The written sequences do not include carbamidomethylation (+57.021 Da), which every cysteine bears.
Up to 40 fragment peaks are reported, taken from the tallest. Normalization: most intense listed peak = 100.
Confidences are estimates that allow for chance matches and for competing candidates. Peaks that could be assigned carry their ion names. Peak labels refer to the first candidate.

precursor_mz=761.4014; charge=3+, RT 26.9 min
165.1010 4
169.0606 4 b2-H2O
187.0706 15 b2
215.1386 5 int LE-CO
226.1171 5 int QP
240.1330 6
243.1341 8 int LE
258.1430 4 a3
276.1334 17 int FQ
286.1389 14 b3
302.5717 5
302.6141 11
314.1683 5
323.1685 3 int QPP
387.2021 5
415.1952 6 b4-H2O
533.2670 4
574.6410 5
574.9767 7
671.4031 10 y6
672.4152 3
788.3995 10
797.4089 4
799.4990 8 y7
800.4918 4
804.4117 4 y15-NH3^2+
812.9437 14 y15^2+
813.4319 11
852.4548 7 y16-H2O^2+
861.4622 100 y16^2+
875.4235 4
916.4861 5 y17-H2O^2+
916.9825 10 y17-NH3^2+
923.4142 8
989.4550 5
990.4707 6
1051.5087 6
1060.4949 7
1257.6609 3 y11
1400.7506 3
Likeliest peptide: EGVFQPPQAAQSQDKPGLEKK [fairly high, 90%]
Mods: none | Elemental formula: C100H160N28O33 | Calculated monoisotopic mass: 2281.1703 Da | Error: +5.3 ppm | Matched intensity: 66% | Cleavages seen: 7 of 20 | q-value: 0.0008 | Protein: Oxidoreductase (ASPBRDRAFT_176417, A0A1L9UMG6) | Position in protein: 8-28 | Taxon: Aspergillus brasiliensis | Measured neutral mass: 2281.182 Da | Order not shown by the fragments: E1-G2, F4-Q5, P7-A10, Q11-D14, P16-K21

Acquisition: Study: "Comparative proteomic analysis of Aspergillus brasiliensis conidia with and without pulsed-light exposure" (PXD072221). Sample origin: Aspergillus brasiliensis CBS 101740. Proteins briefly migrated in SDS-PAGE, excised as a single band, cysteines alkylated, trypsin digested; label-free LC-MS/MS on a Q Exactive HF. Conditions of this sample: strain: CBS 101740; material: conidia; treatment: untreated control; dose: 0 J/cm2. The protein sample was treated with trypsin for digestion. Instrument | Q Exactive HF.